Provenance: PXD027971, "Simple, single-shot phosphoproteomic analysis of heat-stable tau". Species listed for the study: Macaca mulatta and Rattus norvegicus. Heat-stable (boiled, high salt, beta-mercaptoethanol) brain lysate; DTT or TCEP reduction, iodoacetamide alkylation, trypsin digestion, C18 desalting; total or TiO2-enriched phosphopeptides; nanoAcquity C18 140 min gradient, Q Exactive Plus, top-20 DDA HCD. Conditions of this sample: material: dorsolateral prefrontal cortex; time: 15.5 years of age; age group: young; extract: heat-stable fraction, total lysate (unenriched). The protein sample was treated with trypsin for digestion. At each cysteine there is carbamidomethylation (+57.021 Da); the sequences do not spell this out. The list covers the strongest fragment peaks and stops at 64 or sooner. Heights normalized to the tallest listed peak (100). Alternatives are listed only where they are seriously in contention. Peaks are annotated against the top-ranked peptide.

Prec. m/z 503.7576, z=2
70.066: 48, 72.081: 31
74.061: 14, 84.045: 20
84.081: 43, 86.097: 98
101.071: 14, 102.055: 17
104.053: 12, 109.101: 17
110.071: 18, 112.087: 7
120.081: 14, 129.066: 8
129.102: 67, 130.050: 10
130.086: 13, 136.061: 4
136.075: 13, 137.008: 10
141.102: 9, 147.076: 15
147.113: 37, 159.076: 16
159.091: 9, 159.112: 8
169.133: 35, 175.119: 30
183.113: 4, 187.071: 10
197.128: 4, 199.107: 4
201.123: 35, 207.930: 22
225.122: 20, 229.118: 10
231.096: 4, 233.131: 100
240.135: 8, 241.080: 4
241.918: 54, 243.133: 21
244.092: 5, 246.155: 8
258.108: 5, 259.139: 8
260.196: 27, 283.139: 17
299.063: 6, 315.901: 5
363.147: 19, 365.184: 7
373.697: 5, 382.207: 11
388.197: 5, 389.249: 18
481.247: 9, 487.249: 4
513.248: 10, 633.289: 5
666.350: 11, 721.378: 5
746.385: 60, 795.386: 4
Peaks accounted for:
y1 +K: 147.113
y3 +MS: 365.184
y7: 746.385
y7^2: 373.697
y1-H2O: 129.102
y1-NH3: 130.086
b2-CH4SO: 197.128
a2: 233.131
PGQ internal: 283.139
PGQV internal: 382.207
PGQVM internal: 513.248
imm. P: 70.066
imm. V: 72.081
imm. Q-NH3: 84.045
imm. K-NH3: 84.081
imm. L/I: 86.097
imm. Q: 101.071
imm. M: 104.053
Candidates:
1) M[+15.9949]LPGQVMSK, probability 0.85
2) another sequence or form, probability 0.15
PTMs: oxidation on M1 | Molecular formula: C42H75N11O13S2 | Theoretical neutral mass: 1005.4987 Da | Precursor error: +1.9 ppm | Matched intensity: 50% | Backbone bonds with an ion: 3 of 8 | Order taken from the database: M1-L2, P3-V6, M7-S8